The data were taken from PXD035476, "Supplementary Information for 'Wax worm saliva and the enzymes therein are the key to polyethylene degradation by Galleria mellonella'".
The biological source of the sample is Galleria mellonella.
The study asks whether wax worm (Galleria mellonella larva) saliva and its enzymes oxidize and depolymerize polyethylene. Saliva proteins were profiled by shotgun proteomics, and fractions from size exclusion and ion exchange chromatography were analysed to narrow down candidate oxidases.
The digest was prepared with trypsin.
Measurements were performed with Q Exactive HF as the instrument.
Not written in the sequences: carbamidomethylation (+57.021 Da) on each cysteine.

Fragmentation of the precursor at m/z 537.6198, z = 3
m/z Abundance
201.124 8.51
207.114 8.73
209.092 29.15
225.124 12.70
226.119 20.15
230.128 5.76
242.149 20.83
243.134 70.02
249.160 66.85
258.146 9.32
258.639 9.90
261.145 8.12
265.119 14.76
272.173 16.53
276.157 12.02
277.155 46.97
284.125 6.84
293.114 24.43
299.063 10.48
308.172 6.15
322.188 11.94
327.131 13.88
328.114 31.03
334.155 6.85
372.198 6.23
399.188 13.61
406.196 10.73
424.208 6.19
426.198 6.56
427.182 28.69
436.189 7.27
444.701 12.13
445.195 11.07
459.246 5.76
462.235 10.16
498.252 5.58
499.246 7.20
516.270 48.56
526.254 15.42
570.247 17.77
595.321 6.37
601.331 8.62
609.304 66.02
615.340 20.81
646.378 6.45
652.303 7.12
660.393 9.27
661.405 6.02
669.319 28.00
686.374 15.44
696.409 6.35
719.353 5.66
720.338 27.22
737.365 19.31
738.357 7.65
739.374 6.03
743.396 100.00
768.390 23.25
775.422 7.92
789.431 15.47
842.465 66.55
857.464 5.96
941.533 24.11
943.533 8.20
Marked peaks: 226.12: b2-NH3, 230.13: y3 2+, 258.64: y4 2+, 308.17: y5 2+, 322.19: y2, 328.11: internal PN[Deamidated]D, 372.20: y7 2+, 427.18: internal PN[Deamidated]DV, 459.25: y3, 499.25: y4-NH3, 516.27: y4, 526.25: internal PN[Deamidated]DVV, 570.25: b5, 615.34: y5, 652.30: b6-NH3, 669.32: b6, 686.37: y6, 743.40: y7, 768.39: b7, 842.47: y8, 941.53: y9
Candidate peptides:
1. NKPN[Deamidated]DVVVGAVGHFR at M+1 | favoured
2. N[Deamidated]KPNDVVVGAVGHFR at M+1 | outside chance
Organism: Galleria mellonella | Neutral mass: 1609.838 Da (M+1 peak)